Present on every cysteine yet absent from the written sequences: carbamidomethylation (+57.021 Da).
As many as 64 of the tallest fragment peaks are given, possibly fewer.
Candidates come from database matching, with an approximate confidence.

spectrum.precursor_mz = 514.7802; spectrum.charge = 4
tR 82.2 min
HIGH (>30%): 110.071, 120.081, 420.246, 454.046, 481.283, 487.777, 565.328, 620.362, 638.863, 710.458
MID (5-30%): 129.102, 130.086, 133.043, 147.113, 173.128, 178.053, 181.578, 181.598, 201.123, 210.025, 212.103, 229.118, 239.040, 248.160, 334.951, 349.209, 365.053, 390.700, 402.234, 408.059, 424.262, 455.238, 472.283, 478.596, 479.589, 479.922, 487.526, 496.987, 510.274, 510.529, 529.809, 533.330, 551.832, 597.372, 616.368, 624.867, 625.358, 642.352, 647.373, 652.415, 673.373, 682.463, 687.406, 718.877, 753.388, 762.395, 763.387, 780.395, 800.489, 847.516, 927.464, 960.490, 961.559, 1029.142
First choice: VRVELLHNPAFCSLATTK (confidence 0.99)
Monoisotopic mass: 2055.0935 Da; Stretches of unproven order: V1-L5
What each peak is: 147.11: y1; 248.16: y2; 349.21: y3; 420.25: y4; 533.33: y5; 620.36: y6; 780.40: y7; 390.70: y7++; 927.46: y8; 597.37: b5; 710.46: b6; 847.52: b7; 424.26: b7++; 961.56: b8; 481.28: b8++; 529.81: b9++; 565.33: b10++; 638.86: b11++; 718.88: b12++; 479.59: b12+++; 762.40: b13++; 129.10: y1-H2O; 130.09: y1-NH3; 402.23: y4-H2O; 120.08: b2-NH3++; 472.28: b8-H2O++; 753.39: b13-H2O++; 682.46: a6; 510.27: precursor-H2O++++; 510.53: precursor-NH3++++; 173.13: internal SL-CO; 201.12: internal SL; 212.10: internal NP; 229.12: internal VE; 110.07: immonium H; 133.04: immonium C(cam); 479.92: b12+++ isotope

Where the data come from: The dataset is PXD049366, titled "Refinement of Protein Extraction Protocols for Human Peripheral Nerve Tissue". The biological source of the sample is Homo sapiens. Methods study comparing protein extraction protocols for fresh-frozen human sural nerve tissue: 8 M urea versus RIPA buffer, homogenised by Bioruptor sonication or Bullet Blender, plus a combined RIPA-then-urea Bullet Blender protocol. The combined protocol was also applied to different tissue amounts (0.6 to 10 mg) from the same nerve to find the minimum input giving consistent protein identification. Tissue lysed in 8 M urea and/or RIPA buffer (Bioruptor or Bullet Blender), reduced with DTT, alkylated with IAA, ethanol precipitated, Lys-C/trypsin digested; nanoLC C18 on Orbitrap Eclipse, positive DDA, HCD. Conditions of this sample: material: sural nerve tissue, fresh frozen; extract: RIPA buffer then 8 M urea, Bullet Blender; dose: 600 µg tissue. Proteolytic enzyme: trypsin. Precursors were fragmented using HCD; instrument: Orbitrap Eclipse.